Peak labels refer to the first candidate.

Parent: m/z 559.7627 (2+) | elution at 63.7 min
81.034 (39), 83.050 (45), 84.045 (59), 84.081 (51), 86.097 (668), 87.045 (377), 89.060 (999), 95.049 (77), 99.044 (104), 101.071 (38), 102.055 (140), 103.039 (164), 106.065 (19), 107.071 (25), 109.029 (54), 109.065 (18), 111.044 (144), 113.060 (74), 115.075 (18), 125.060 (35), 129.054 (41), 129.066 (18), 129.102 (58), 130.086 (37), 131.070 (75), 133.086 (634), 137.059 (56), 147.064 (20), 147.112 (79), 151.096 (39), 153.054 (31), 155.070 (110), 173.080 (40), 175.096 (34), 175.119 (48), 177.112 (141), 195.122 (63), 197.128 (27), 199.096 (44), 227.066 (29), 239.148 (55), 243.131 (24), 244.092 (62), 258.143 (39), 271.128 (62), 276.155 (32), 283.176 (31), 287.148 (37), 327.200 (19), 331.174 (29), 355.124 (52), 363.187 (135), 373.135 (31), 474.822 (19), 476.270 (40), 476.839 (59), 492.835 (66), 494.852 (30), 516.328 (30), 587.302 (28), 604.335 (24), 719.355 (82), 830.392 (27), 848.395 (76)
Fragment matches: 84.05 is E-H2O immonium, 84.08 is K-NH3 immonium, 86.10 is L/I immonium, 101.07 is Q immonium, 102.06 is E immonium, 129.10 is y1-H2O, 130.09 is y1-NH3, 147.11 is y1, 243.13 is a2, 258.14 is y2-H2O, 271.13 is b2, 276.16 is y2, 355.12 is int(EDQ-H2O), 363.19 is y3, 373.14 is int(EDQ), 476.27 is y4, 587.30 is y5-NH3, 719.36 is y6, 830.39 is y7-H2O, 848.40 is y7
Proposed peptide: [+27.9949]-EIEDQLSEK
Estimated confidence: moderate, 70%

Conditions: Biological source: Mycolicibacterium smegmatis MC2 155. Recorded for this sample: strain: MC2155; treatment: anti-FLAG co-immunoprecipitation. Peptides were generated by digestion with trypsin. Measured on Q Exactive.